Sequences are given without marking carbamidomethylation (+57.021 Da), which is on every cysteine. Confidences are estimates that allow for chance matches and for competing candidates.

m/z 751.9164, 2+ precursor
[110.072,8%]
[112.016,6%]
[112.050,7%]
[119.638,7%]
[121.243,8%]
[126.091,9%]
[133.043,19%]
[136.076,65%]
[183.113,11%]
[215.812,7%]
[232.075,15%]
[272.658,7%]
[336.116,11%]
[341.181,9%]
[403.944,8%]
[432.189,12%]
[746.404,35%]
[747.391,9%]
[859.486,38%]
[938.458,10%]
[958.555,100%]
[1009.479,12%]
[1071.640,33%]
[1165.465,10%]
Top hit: ISACIVLSEILER 0.90
Monoisotopic mass: 1501.8174 Da
Error: +0.6 ppm
Cleavages seen: 4 of 12
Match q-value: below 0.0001
Protein match: Putative Ppx/GppA phosphatase (NVIE_020820, A0A060HLH3)
Position in protein: 461-473
Observed mass: 1501.818 Da
Assigned peaks:
[110.072,8%] <?>
[112.016,6%] <?>
[112.050,7%] <?>
[119.638,7%] <?>
[121.243,8%] <?>
[126.091,9%] <?>
[133.043,19%] <Imm-C(cam)>
[136.076,65%] <?>
[183.113,11%] <b2-H2O>
[215.812,7%] <?>
[232.075,15%] <internal AC>
[272.658,7%] <?>
[336.116,11%] <?>
[341.181,9%] <?>
[403.944,8%] <?>
[432.189,12%] <b4>
[746.404,35%] <y6>
[747.391,9%] <?>
[859.486,38%] <y7>
[938.458,10%] <?>
[958.555,100%] <y8>
[1009.479,12%] <?>
[1071.640,33%] <y9>
[1165.465,10%] <?>

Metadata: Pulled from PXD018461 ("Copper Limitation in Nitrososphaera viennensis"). The sample derives from Nitrososphaera viennensis EN76. Sample details: strain: EN76; material: cells; treatment: copper limitation (TETA chelator); time: 13 days; extract: TRIzol protein extract. Proteins were cut into peptides with trypsin. Note that the instrument was Q Exactive Plus. Note that fragments of known charge are reported as if singly charged.